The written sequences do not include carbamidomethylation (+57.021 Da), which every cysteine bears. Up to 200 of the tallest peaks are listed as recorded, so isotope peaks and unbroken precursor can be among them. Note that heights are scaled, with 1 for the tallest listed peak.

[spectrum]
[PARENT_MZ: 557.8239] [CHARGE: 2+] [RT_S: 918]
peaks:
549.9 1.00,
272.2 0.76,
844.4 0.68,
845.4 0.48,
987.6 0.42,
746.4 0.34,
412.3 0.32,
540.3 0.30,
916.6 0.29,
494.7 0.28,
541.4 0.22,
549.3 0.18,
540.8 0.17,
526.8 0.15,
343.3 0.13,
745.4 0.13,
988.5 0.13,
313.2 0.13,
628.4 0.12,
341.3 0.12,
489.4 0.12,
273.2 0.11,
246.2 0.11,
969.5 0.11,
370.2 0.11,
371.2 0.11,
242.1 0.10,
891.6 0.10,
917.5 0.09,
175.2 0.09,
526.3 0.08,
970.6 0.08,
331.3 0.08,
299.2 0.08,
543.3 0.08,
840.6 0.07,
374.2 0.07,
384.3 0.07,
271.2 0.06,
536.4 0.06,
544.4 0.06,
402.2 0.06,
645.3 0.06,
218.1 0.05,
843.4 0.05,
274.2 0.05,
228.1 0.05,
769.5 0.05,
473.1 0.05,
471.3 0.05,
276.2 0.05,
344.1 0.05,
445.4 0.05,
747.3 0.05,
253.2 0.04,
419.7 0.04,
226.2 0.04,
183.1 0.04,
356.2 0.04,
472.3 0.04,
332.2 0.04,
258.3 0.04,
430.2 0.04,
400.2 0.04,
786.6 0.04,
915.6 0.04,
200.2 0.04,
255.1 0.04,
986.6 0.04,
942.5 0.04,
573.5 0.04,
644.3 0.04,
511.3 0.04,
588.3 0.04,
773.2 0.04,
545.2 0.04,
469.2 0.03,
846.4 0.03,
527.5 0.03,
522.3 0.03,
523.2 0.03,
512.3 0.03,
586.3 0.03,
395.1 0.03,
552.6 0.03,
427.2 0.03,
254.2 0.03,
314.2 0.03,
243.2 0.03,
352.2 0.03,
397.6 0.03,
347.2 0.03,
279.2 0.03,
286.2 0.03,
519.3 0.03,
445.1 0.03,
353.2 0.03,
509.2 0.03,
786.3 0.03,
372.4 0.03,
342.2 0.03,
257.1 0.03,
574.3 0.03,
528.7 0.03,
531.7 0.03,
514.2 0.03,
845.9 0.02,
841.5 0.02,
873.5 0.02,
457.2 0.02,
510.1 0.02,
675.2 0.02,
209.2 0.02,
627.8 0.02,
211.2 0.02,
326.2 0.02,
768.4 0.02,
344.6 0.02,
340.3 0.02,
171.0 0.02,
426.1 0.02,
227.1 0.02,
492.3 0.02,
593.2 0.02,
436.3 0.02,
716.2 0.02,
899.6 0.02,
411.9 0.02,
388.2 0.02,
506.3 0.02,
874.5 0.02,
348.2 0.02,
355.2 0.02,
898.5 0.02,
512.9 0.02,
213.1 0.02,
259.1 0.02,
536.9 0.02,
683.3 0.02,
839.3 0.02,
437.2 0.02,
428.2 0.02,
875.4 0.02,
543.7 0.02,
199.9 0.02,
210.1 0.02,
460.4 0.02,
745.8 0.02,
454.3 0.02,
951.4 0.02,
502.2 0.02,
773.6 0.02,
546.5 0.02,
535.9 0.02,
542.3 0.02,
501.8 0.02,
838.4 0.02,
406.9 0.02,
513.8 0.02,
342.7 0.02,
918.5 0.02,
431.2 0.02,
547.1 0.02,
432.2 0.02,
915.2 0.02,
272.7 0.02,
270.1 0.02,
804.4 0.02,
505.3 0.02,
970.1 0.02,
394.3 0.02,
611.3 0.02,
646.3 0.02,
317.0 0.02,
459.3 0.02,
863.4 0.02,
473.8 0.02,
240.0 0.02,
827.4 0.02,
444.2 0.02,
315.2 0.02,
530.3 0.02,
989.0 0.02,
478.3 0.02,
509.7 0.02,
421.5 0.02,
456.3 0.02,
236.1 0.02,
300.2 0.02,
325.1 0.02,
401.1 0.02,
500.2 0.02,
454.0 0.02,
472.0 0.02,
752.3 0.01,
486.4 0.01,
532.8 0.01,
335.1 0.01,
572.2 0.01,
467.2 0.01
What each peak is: 276.2 y2 +EK, 347.2 y3 +A, 543.3 y5 +PV, 272.2 y5^2, 644.3 y6 +T, 745.4 y7 +T, 844.4 y8 +V, 986.6 y10 +AA, 271.2 b3 +KAA, 370.2 b4 +V, 471.3 b5 +T, 768.4 b8 +TPV, 969.5 y10-17, 183.1 b2-17, 253.2 b3-18, 352.2 b4-18
Ranked matches: {"KAAVTTPVAEK": 0.99}
Molecular formula: C49H87N13O16
Bond coverage: 7 of 10
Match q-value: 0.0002

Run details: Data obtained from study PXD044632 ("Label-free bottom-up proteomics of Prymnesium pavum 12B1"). Species sampled: Prymnesium parvum. Experimental condition: strain: 12B1; material: lyophilized cell pellet; extract: tryptic peptides (urea/SDS lysate). Digestion was done with trypsin. Instrument = Orbitrap Fusion; fragmentation = CID. Fragment masses are of low resolution, good to about 0.5 m/z.